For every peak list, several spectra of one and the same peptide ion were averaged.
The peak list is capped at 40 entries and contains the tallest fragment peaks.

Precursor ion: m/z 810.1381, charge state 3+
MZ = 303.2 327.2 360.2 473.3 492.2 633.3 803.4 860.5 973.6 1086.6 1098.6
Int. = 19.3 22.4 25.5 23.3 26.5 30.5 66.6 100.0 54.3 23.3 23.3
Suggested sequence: ASSVFPILSTILLLLGGLC[+57.0215]IGAGR, strong
Monoisotopic mass: 2427.3923 Da | Protein's organism: Rattus norvegicus
Interpreted peaks: 303.2 y3 +AGR, 360.2 y4 +G, 473.3 y5 +I, 633.3 y6 +C[+57.0215], 803.4 y8 +GL, 860.5 y9 +G, 973.6 y10 +L, 1086.6 y11 +L, 492.2 b5, 327.2 b4-H2O, 1098.6 b11-H2O

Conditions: The sample originates from Rattus norvegicus. MS2 fragmentation method: CID. The fragment scans are low resolution (about ±0.5 m/z).